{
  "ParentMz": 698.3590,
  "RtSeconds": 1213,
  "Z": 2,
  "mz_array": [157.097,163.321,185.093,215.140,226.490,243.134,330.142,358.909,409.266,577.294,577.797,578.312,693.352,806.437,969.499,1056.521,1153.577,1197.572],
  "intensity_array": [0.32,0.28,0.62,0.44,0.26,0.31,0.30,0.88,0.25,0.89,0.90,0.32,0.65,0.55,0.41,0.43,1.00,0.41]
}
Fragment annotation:
| m/z | ion |
|---|---|
| 693.352 | y6 |
| 806.437 | y7 +I |
| 969.499 | y8 +Y |
| 1056.521 | y9 +S |
| 1153.577 | y10 +P |
| 577.294 | y10(2+) |
| 243.134 | b2 +IE |
| 215.140 | a2 |
| 157.097 | int PS-CO |
| 185.093 | int PS |
| 577.797 | y10(2+)+i |
Best hit: IEPSYIDSTSKR (90%)
Modified residues: none
Backbone bonds with an ion: 5 of 11
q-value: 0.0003

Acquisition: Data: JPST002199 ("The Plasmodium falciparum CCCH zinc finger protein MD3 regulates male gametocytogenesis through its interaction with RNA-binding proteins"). Sample details: organism: Plasmodium falciparum. Cleaved with trypsin. Fragmented using HCD.